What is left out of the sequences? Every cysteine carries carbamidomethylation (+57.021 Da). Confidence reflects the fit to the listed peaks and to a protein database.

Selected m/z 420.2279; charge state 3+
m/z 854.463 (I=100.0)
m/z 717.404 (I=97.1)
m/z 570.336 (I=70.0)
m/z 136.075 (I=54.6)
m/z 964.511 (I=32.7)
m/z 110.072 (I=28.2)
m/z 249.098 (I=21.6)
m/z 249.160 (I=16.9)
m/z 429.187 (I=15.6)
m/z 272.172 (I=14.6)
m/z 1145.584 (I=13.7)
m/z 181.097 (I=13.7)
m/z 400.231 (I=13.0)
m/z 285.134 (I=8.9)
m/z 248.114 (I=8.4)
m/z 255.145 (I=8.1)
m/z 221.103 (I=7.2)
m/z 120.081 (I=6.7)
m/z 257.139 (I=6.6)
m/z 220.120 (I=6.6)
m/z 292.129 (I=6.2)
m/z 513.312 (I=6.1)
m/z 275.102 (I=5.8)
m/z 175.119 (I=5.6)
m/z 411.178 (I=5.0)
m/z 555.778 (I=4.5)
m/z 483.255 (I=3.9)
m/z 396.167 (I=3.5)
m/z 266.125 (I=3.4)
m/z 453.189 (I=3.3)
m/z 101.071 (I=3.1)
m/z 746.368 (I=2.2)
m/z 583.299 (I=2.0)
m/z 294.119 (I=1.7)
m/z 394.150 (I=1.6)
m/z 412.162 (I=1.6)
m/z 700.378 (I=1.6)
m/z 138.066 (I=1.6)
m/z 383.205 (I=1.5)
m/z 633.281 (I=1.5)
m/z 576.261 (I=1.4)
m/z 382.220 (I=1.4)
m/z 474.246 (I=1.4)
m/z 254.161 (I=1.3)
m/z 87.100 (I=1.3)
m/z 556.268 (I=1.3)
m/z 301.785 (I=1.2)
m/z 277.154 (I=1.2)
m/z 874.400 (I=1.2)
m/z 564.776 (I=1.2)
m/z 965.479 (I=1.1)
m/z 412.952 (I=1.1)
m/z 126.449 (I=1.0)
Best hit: IYQHFGIQPR
How sure: 99%
Formula: C59H87N17O14 | Theoretical neutral mass: 1257.6618 Da | Error: +0.0 ppm | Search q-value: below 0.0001
Ions assigned: 101.07 imm Q, 110.07 imm H, 120.08 imm F, 136.08 imm Y, 175.12 y1, 249.16 a2, 254.16 y2-H2O, 255.15 y2-NH3, 257.14 int(HF-CO), 266.13 int(QH), 272.17 y2, 277.15 b2, 285.13 int(HF), 292.13 int(YQ), 382.22 y3-H2O, 383.21 y3-NH3, 400.23 y3, 429.19 int(YQH), 483.26 y8-NH3²⁺, 513.31 y4, 570.34 y5, 700.38 y6-NH3, 717.40 y6, 746.37 b6, 854.46 y7, 1145.58 y9

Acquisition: The sample comes from Sordaria macrospora. Sample conditions: strain: R19027 (wild type); genotype: wild type; genome: PRJNA391581; material: mycelium; time: 7 days; medium: BMM liquid medium; method: trypsin digestion, pH 8. Enzymatic digestion was performed using trypsin.